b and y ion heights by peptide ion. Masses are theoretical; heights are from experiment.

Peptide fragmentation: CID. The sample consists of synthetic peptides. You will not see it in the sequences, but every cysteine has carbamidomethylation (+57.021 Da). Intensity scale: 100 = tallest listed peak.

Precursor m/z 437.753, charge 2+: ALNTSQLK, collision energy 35
x=147.113 abundance=5 id=y1
x=185.128 abundance=32 id=b2
x=260.197 abundance=5 id=y2
x=299.171 abundance=7 id=b3
x=345.693 abundance=9 id=y6^2
x=388.255 abundance=4 id=y3
x=400.219 abundance=9 id=b4
x=402.235 abundance=6 id=y7^2
x=475.287 abundance=13 id=y4
x=487.251 abundance=2 id=b5
x=576.335 abundance=22 id=y5
x=615.310 abundance=3 id=b6
x=690.378 abundance=100 id=y6
x=728.394 abundance=7 id=b7

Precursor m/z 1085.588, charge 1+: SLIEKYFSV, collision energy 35
x=314.207 abundance=2 id=b3
x=443.250 abundance=14 id=b4
x=571.345 abundance=13 id=b5
x=643.345 abundance=13 id=y5
x=734.408 abundance=78 id=b6
x=772.388 abundance=13 id=y6
x=881.477 abundance=100 id=b7
x=885.472 abundance=8 id=y7
x=968.509 abundance=56 id=b8

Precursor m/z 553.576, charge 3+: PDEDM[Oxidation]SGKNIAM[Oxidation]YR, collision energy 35
x=213.087 abundance=16 id=b2
x=338.182 abundance=6 id=y2
x=342.130 abundance=9 id=b3
x=392.195 abundance=3 id=y6^2
x=438.674 abundance=6 id=b8^2
x=456.242 abundance=6 id=y7^2
x=457.157 abundance=31 id=b4
x=485.218 abundance=16 id=y3
x=495.695 abundance=19 id=b9^2
x=528.269 abundance=9 id=y9^2
x=556.255 abundance=6 id=y4
x=587.756 abundance=3 id=b11^2
x=601.786 abundance=62 id=y10^2
x=604.192 abundance=6 id=b5
x=659.300 abundance=28 id=y11^2
x=669.339 abundance=34 id=y5
x=691.224 abundance=3 id=b6
x=723.821 abundance=97 id=y12^2
x=748.245 abundance=9 id=b7
x=781.335 abundance=100 id=y13^2
x=783.382 abundance=41 id=y6
x=876.340 abundance=28 id=b8

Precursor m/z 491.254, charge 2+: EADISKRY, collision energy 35
x=182.081 abundance=25 id=y1
x=316.114 abundance=12 id=b3
x=333.700 abundance=50 id=y5^2
x=338.182 abundance=12 id=y2
x=391.214 abundance=38 id=y6^2
x=400.717 abundance=100 id=b7^2
x=426.732 abundance=62 id=y7^2
x=466.277 abundance=12 id=y3
x=553.309 abundance=100 id=y4
x=666.393 abundance=25 id=y5
x=781.420 abundance=25 id=y6
x=800.426 abundance=38 id=b7

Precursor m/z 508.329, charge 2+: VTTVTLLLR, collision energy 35
x=175.119 abundance=58 id=y1
x=201.123 abundance=20 id=b2
x=257.689 abundance=4 id=y4^2
x=288.203 abundance=70 id=y2
x=302.171 abundance=21 id=b3
x=308.213 abundance=2 id=y5^2
x=357.747 abundance=8 id=y6^2
x=401.287 abundance=100 id=y3
x=408.271 abundance=12 id=y7^2
x=458.795 abundance=9 id=y8^2
x=502.287 abundance=13 id=b5
x=514.371 abundance=42 id=y4
x=615.419 abundance=57 id=y5
x=714.487 abundance=15 id=y6
x=728.455 abundance=35 id=b7
x=815.535 abundance=52 id=y7
x=841.539 abundance=60 id=b8
x=916.583 abundance=3 id=y8

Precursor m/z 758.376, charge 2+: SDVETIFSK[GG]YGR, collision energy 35
x=232.140 abundance=3 id=y2
x=302.135 abundance=3 id=b3
x=395.204 abundance=19 id=y3
x=431.177 abundance=6 id=b4
x=492.767 abundance=2 id=y7^2
x=532.225 abundance=9 id=b5
x=543.291 abundance=2 id=y8^2
x=607.812 abundance=6 id=y9^2
x=637.342 abundance=21 id=y4
x=645.309 abundance=11 id=b6
x=657.346 abundance=14 id=y10^2
x=714.859 abundance=1 id=y11^2
x=724.374 abundance=46 id=y5
x=792.377 abundance=7 id=b7
x=871.442 abundance=100 id=y6
x=879.409 abundance=4 id=b8
x=984.526 abundance=24 id=y7
x=1085.574 abundance=24 id=y8
x=1121.547 abundance=7 id=b9
x=1214.616 abundance=6 id=y9
x=1284.611 abundance=5 id=b10
x=1341.632 abundance=2 id=b11

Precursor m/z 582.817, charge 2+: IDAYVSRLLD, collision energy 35
x=229.118 abundance=10 id=b2
x=247.129 abundance=12 id=y2
x=300.155 abundance=8 id=b3
x=360.213 abundance=5 id=y3
x=403.214 abundance=7 id=b7^2
x=459.756 abundance=38 id=b8^2
x=463.219 abundance=9 id=b4
x=468.761 abundance=5 id=y8^2
x=516.314 abundance=100 id=y4
x=526.275 abundance=3 id=y9^2
x=562.287 abundance=15 id=b5
x=603.346 abundance=29 id=y5
x=649.319 abundance=2 id=b6
x=702.414 abundance=30 id=y6
x=805.420 abundance=12 id=b7
x=865.478 abundance=11 id=y7
x=918.504 abundance=44 id=b8
x=936.515 abundance=14 id=y8
x=1031.588 abundance=2 id=b9
x=1051.542 abundance=3 id=y9

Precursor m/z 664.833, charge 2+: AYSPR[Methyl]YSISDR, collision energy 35
x=235.108 abundance=4 id=b2
x=290.146 abundance=1 id=y2
x=322.140 abundance=2 id=b3
x=370.682 abundance=1 id=y6^2
x=377.178 abundance=2 id=y3
x=419.193 abundance=1 id=b4
x=476.748 abundance=4 id=b8^2
x=490.262 abundance=3 id=y4
x=504.267 abundance=10 id=y8^2
x=520.264 abundance=2 id=b9^2
x=547.783 abundance=5 id=y9^2
x=577.294 abundance=9 id=y5
x=577.777 abundance=2 id=b10^2
x=589.309 abundance=7 id=b5
x=629.315 abundance=3 id=y10^2
x=740.357 abundance=26 id=y6
x=752.373 abundance=3 id=b6
x=839.405 abundance=2 id=b7
x=952.489 abundance=10 id=b8
x=1039.521 abundance=6 id=b9
x=1154.548 abundance=100 id=b10

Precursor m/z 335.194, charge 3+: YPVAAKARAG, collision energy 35
x=147.076 abundance=8 id=y2
x=261.123 abundance=2 id=b2
x=287.177 abundance=2 id=y6^2
x=315.684 abundance=1 id=b6^2
x=322.696 abundance=4 id=y7^2
x=372.230 abundance=16 id=y8^2
x=374.215 abundance=3 id=y4
x=420.756 abundance=100 id=y9^2
x=502.266 abundance=1 id=b5

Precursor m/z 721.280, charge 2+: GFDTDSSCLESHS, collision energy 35
x=205.097 abundance=2 id=b2
x=243.109 abundance=5 id=y2
x=320.124 abundance=18 id=b3
x=330.141 abundance=24 id=y3
x=421.172 abundance=21 id=b4
x=453.685 abundance=1 id=y8^2
x=459.183 abundance=40 id=y4
x=511.198 abundance=2 id=y9^2
x=536.199 abundance=31 id=b5
x=561.722 abundance=13 id=y10^2
x=572.267 abundance=32 id=y5
x=619.236 abundance=36 id=y11^2
x=623.231 abundance=25 id=b6
x=668.759 abundance=43 id=b12^2
x=692.770 abundance=22 id=y12^2
x=710.263 abundance=7 id=b7
x=732.298 abundance=36 id=y6
x=819.330 abundance=65 id=y7
x=870.293 abundance=20 id=b8
x=906.362 abundance=100 id=y8
x=983.378 abundance=32 id=b9
x=1021.389 abundance=71 id=y9
x=1112.420 abundance=28 id=b10
x=1122.437 abundance=48 id=y10
x=1199.452 abundance=6 id=b11
x=1237.464 abundance=32 id=y11

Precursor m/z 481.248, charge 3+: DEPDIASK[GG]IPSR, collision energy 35
x=245.077 abundance=12 id=b2
x=357.716 abundance=1 id=y5^2
x=359.204 abundance=17 id=y3
x=401.233 abundance=2 id=y6^2
x=436.751 abundance=2 id=y7^2
x=472.288 abundance=4 id=y4
x=493.293 abundance=1 id=y8^2
x=542.269 abundance=4 id=b9^2
x=570.241 abundance=2 id=b5
x=590.796 abundance=3 id=b10^2
x=599.333 abundance=100 id=y10^2
x=641.278 abundance=2 id=b6

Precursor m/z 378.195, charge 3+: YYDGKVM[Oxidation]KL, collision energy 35
x=132.102 abundance=3 id=y1
x=253.654 abundance=2 id=y4^2
x=260.197 abundance=1 id=y2
x=314.142 abundance=3 id=b5^2
x=327.134 abundance=17 id=b2
x=346.212 abundance=28 id=y6^2
x=363.676 abundance=20 id=b6^2
x=403.726 abundance=100 id=y7^2
x=407.232 abundance=1 id=y3
x=437.194 abundance=3 id=b7^2
x=442.161 abundance=8 id=b3
x=485.257 abundance=53 id=y8^2
x=501.242 abundance=7 id=b8^2
x=506.301 abundance=4 id=y4

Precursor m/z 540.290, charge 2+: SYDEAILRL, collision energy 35
x=251.103 abundance=6 id=b2
x=288.203 abundance=11 id=y2
x=366.130 abundance=6 id=b3
x=401.287 abundance=17 id=y3
x=474.743 abundance=100 id=b8^2
x=495.172 abundance=6 id=b4
x=496.774 abundance=3 id=y8^2
x=514.371 abundance=11 id=y4
x=566.209 abundance=5 id=b5
x=585.408 abundance=8 id=y5
x=679.293 abundance=8 id=b6
x=714.451 abundance=4 id=y6
x=792.377 abundance=6 id=b7
x=829.478 abundance=19 id=y7
x=948.479 abundance=18 id=b8